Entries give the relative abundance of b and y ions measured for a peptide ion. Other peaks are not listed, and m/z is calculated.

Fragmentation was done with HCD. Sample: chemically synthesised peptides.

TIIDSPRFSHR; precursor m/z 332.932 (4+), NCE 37
175.119: 100 = y(1), 215.139: 5 = b(2), 312.178: 7 = y(2), 399.210: 10 = y(3)
400.220: 17 = y(6)^2+, 443.736: 38 = y(7)^2+, 501.249: 21 = y(8)^2+, 546.278: 22 = y(4)

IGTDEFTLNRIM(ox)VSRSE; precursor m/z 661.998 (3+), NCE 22
148.060: 2 = y(1), 171.113: 24 = b(2), 235.092: 1 = y(2), 272.160: 13 = b(3)
362.668: 1 = y(6)^2+, 387.187: 16 = b(4), 419.210: 1 = y(7)^2+, 478.226: 2 = y(4)
497.261: 9 = y(8)^2+, 516.230: 12 = b(5), 554.282: 28 = y(9)^2+, 574.291: 11 = b(10)^2+
577.294: 3 = y(5), 610.824: 33 = y(10)^2+, 630.833: 8 = b(11)^2+, 661.348: 100 = y(11)^2+
663.298: 7 = b(6), 704.350: 2 = b(12)^2+, 724.329: 9 = y(6), 734.882: 72 = y(12)^2+
764.346: 2 = b(7), 799.404: 34 = y(13)^2+, 837.413: 3 = y(7), 856.917: 34 = y(14)^2+
875.451: 2 = b(15)^2+, 877.430: 2 = b(8), 907.441: 30 = y(15)^2+, 918.967: 1 = b(16)^2+
935.952: 73 = y(16)^2+

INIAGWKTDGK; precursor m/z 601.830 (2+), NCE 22
147.113: 19 = y(1), 204.134: 66 = y(2), 228.134: 100 = b(2), 319.161: 19 = y(3)
341.218: 44 = b(3), 396.206: 7 = y(7)^2+, 412.255: 23 = b(4), 420.209: 14 = y(4)
488.267: 57 = y(9)^2+, 545.288: 57 = y(10)^2+, 548.304: 17 = y(5), 655.356: 10 = b(6)
734.383: 12 = y(6), 791.405: 69 = y(7), 862.442: 87 = y(8), 884.499: 11 = b(8)
975.526: 43 = y(9), 999.526: 60 = b(9), 1056.547: 10 = b(10), 1089.569: 9 = y(10)

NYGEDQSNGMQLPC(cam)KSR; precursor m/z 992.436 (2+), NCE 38
175.119: 8 = y(1), 262.151: 15 = y(2), 278.114: 20 = b(2), 335.135: 6 = b(3)
550.277: 5 = y(4), 647.329: 100 = y(5), 760.413: 23 = y(6), 888.472: 5 = y(7)
1019.513: 6 = y(8), 1076.534: 15 = y(9), 1190.577: 15 = y(10), 1277.609: 18 = y(11)

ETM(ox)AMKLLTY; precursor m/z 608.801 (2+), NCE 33
182.081: 100 = y(1), 231.098: 7 = b(2), 283.129: 90 = y(2), 378.133: 7 = b(3)
396.213: 2 = y(3), 449.170: 9 = b(4), 580.211: 7 = b(5), 637.392: 21 = y(5)
768.432: 13 = y(6), 821.390: 15 = b(7), 839.470: 18 = y(7), 934.474: 11 = b(8)
986.505: 9 = y(8)

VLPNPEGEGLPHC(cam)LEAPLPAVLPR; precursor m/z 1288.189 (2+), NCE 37
175.119: 9 = y(1), 213.160: 9 = b(2), 272.172: 27 = y(2), 310.213: 1 = b(3)
385.256: 15 = y(3), 484.324: 6 = y(4), 555.361: 2 = y(5), 652.414: 38 = y(6)
736.906: 8 = y(13)^2+, 765.498: 3 = y(7), 785.432: 17 = y(14)^2+, 836.415: 1 = b(8)
862.551: 57 = y(8), 870.485: 1 = y(16)^2+, 893.436: 3 = b(9), 933.588: 56 = y(9)
963.517: 3 = y(18)^2+, 1006.520: 2 = b(10), 1062.631: 27 = y(10), 1076.565: 15 = y(20)^2+
1175.715: 26 = y(11), 1182.112: 6 = y(22)^2+, 1238.655: 1 = y(23)^2+, 1335.745: 33 = y(12)
1472.804: 13 = y(13), 1569.857: 100 = y(14), 1682.941: 3 = y(15), 1739.963: 9 = y(16)
1869.005: 1 = y(17), 1926.027: 4 = y(18)

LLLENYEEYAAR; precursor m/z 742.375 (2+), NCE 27
175.119: 6 = y(1), 227.175: 100 = b(2), 246.156: 9 = y(2), 317.193: 13 = y(3)
340.259: 20 = b(3), 451.206: 1 = y(7)^2+, 469.302: 9 = b(4), 480.257: 18 = y(4)
508.228: 4 = y(8)^2+, 572.749: 2 = y(9)^2+, 583.345: 3 = b(5), 609.299: 25 = y(5)
629.291: 25 = y(10)^2+, 685.833: 7 = y(11)^2+, 738.342: 61 = y(6), 746.408: 3 = b(6)
875.451: 1 = b(7), 901.405: 40 = y(7), 1004.494: 1 = b(8), 1015.448: 76 = y(8)
1144.491: 77 = y(9), 1167.557: 1 = b(9), 1238.594: 1 = b(10), 1257.575: 71 = y(10)
1309.631: 1 = b(11), 1370.659: 5 = y(11)

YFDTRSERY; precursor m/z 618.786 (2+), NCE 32
182.081: 5 = y(1), 338.182: 4 = y(2), 406.206: 64 = y(6)^2+, 463.720: 4 = y(7)^2+
528.249: 7 = b(8)^2+, 537.254: 100 = y(8)^2+, 554.257: 5 = y(4), 899.389: 3 = b(7)

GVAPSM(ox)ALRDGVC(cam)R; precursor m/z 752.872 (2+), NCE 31
157.097: 12 = b(2), 175.119: 25 = y(1), 228.134: 9 = b(3), 335.150: 4 = y(2)
473.748: 6 = y(8)^2+, 491.239: 100 = y(4), 606.266: 9 = y(5), 639.308: 14 = y(11)^2+
674.827: 3 = y(12)^2+, 743.376: 9 = b(8), 899.477: 3 = b(9), 1014.504: 34 = b(10)
1277.609: 3 = y(11), 1330.624: 5 = b(13), 1348.646: 5 = y(12)

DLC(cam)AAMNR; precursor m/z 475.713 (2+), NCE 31
175.119: 12 = y(1), 229.118: 23 = b(2), 246.123: 1 = y(4)^2+, 289.162: 10 = y(2)
361.657: 33 = y(6)^2+, 389.149: 17 = b(3), 420.202: 27 = y(3), 460.186: 2 = b(4)
491.239: 70 = y(4), 531.223: 1 = b(5), 562.277: 98 = y(5), 722.307: 100 = y(6)

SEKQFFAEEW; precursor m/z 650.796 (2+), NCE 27
205.097: 100 = y(1), 217.082: 13 = b(2), 334.140: 22 = y(2), 345.177: 6 = b(3)
384.190: 3 = b(6)^2+, 419.708: 5 = b(7)^2+, 463.182: 8 = y(3), 473.235: 18 = b(4)
484.230: 9 = b(8)^2+, 534.219: 9 = y(4), 548.751: 3 = b(9)^2+, 620.304: 26 = b(5)
681.288: 7 = y(5), 767.372: 30 = b(6), 828.356: 3 = y(6), 838.409: 27 = b(7)
956.415: 1 = y(7), 967.452: 38 = b(8), 1084.510: 16 = y(8), 1096.495: 50 = b(9)

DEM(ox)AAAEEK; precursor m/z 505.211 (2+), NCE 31
147.113: 38 = y(1), 245.077: 48 = b(2), 276.155: 42 = y(2), 383.176: 24 = y(7)^2+
392.112: 24 = b(3), 405.198: 18 = y(3), 476.235: 35 = y(4), 547.272: 55 = y(5)
618.309: 100 = y(6), 765.345: 52 = y(7)

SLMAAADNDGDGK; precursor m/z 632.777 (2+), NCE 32
201.123: 100 = b(2), 204.134: 16 = y(2), 319.161: 7 = y(3), 332.164: 35 = b(3)
360.643: 4 = y(7)^2+, 376.183: 30 = y(4), 403.201: 10 = b(4), 491.210: 17 = y(5)
605.253: 30 = y(6), 720.279: 45 = y(7), 791.317: 68 = y(8), 862.354: 86 = y(9)
933.391: 78 = y(10), 1064.431: 35 = y(11)